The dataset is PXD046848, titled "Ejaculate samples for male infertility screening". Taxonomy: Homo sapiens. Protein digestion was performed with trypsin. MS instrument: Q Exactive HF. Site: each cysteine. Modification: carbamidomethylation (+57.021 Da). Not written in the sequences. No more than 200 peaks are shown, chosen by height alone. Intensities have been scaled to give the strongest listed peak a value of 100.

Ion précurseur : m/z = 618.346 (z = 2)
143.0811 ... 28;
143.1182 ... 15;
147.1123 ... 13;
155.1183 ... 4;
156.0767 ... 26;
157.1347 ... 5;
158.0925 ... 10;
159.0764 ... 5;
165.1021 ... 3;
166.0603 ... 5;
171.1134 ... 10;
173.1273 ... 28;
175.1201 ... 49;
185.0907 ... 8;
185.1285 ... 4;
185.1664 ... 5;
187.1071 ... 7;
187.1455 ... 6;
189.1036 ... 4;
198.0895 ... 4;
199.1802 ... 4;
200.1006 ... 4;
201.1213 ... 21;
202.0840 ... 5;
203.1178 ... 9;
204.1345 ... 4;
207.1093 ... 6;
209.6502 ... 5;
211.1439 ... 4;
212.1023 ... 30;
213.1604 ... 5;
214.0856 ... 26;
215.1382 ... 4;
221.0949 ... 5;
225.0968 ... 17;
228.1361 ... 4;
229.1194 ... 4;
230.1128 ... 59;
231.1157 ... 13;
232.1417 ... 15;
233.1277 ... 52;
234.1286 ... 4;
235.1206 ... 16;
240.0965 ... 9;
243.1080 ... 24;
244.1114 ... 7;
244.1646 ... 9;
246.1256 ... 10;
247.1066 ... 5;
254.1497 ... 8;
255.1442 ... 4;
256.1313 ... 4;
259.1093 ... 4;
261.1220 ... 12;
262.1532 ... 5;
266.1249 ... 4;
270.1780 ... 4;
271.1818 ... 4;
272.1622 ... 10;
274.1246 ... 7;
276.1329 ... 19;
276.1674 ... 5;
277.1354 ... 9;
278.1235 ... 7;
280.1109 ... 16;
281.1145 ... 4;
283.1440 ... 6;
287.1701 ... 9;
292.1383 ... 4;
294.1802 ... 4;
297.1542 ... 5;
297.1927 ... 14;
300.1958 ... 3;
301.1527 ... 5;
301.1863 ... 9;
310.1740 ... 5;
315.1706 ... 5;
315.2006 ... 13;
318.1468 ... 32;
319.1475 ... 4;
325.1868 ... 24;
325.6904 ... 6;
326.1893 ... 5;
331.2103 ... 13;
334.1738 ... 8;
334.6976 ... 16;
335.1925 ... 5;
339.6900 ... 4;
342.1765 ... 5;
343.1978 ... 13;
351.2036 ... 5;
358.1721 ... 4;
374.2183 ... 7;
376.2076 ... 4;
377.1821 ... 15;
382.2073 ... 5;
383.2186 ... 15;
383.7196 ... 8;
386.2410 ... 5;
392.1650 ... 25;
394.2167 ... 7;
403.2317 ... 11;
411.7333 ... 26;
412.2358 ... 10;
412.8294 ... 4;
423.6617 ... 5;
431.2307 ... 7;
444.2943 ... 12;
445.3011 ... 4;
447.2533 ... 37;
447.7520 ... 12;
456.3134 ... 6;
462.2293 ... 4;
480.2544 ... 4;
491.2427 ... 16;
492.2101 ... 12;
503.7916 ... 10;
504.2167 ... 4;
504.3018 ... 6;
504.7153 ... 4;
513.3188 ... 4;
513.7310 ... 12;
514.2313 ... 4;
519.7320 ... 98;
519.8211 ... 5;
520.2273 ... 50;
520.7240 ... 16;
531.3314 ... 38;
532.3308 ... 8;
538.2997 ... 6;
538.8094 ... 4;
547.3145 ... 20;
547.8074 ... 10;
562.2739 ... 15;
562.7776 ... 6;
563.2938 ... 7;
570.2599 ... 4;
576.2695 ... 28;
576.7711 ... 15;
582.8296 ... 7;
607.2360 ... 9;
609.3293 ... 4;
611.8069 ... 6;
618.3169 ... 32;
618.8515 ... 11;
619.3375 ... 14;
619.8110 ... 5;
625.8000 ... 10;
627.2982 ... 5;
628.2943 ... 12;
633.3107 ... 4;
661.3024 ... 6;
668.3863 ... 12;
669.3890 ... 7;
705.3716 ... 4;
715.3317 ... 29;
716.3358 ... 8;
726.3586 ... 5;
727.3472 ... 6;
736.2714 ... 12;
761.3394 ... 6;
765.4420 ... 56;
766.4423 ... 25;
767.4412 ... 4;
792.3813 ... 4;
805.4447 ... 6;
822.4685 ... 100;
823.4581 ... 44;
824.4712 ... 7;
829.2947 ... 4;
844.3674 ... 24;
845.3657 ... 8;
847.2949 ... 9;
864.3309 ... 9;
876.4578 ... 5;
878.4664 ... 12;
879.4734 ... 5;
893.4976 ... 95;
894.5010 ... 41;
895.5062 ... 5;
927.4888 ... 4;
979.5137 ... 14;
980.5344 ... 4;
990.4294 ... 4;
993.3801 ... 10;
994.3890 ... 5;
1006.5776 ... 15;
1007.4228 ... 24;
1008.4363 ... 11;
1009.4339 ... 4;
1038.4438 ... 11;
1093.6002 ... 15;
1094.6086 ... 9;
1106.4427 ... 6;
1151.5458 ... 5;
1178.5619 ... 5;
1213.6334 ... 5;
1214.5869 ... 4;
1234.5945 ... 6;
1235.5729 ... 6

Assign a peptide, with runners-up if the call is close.
AASLAGPHSIVGR - 0.99

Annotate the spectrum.
b2 at 143.0811, int(LA-CO) at 157.1347, y1-NH3 at 158.0925, int(AS) at 159.0764, y1 at 175.1201, int(LA) at 185.1285, int(IV-CO) at 185.1664, b3-H2O at 212.1023, int(IV) at 213.1604, int(HS) at 225.0968, b3 at 230.1128, b3 13C at 231.1157, y2 at 232.1417, int(PH) at 235.1206, int(ASL-H2O) at 254.1497, int(ASL) at 272.1622, b4-H2O at 325.1868, b4-H2O 13C at 326.1893, y3 at 331.2103, y6 2+ at 334.6976, b4 at 343.1978, y7-H2O 2+ at 374.2183, y7 2+ at 383.2186, y7 2+ 13C at 383.7196, y8 2+ at 411.7333, y8 2+ 13C at 412.2358, y4 at 444.2943, y4 13C at 445.3011, y9 2+ at 447.2533, y9 2+ 13C at 447.7520, y10 2+ at 503.7916, y5-H2O at 513.3188, y5 at 531.3314, y5 13C at 532.3308, y11-H2O 2+ at 538.2997, y11 2+ at 547.3145, y12 2+ at 582.8296, y6 at 668.3863, y6 13C at 669.3890, b8 at 705.3716, y7 at 765.4420, y7 13C at 766.4423, y7 13C2 at 767.4412, y8-NH3 at 805.4447, y8 at 822.4685, y9-NH3 at 876.4578, y9 at 893.4976, y9 13C at 894.5010, y9 13C2 at 895.5062, y10 at 1006.5776, y11 at 1093.6002, y11 13C at 1094.6086

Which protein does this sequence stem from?
Extracellular superoxide dismutase [Cu-Zn] (SOD3, P08294), residues 164 to 176.

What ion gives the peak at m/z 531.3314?
The signal at m/z 531.3314 is annotated y5: the last 5 residues (SIVGR), charge 1+.

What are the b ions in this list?
b2, b3, b4 and b8.